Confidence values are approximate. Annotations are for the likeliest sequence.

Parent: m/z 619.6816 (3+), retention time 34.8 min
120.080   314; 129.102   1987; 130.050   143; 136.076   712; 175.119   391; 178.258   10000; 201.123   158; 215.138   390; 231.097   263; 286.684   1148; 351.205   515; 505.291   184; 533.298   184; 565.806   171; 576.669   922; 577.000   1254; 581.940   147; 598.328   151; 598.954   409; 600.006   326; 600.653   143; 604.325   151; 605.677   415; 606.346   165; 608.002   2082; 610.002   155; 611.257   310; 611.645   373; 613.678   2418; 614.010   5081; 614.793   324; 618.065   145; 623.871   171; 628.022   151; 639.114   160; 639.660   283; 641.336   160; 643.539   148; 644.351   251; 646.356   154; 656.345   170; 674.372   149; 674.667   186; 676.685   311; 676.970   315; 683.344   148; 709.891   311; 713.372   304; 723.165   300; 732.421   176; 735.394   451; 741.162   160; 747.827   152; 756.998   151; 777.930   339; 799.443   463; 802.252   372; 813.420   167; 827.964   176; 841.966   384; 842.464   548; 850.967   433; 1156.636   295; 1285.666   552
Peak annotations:
* 175.12 = y1
* 286.68 = y4^2+
* 351.21 = y5^2+
* 576.67 = y15^3+
* 1156.64 = b11
* 1285.67 = b12
* 777.93 = b14^2+
* 841.97 = b15^2+
* 813.42 = y6-17
* 735.39 = y13-17^2+
* 799.44 = y14-17^2+
* 505.29 = b10-18^2+
* 215.14 = a2
* 613.68 = p-18^3+
* 614.01 = p-17^3+
* 577.00 = y15^3+ M+1
* 842.46 = b15^2+ M+1
Peptide candidates:
#1 ELKARISASAEELRQR 90%
PTMs: none
Chemical formula: C77H137N27O26
Monoisotopic mass: 1856.0228 Da
Mass error: +0.1 ppm
Intensity explained: 39%
Cleavages seen: 5 of 15
Protein's organism: Homo sapiens

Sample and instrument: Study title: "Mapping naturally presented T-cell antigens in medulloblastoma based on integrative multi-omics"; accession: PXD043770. organism=Homo sapiens. Experimental condition: material: brain tumor tissue; clinical group: medulloblastoma; extract: HLA class II immunoprecipitation (Tü39 and L243). No protease step here; the peptides were measured undigested. Tandem mass spectra were obtained on Orbitrap Fusion Lumos by means of HCD fragmentation.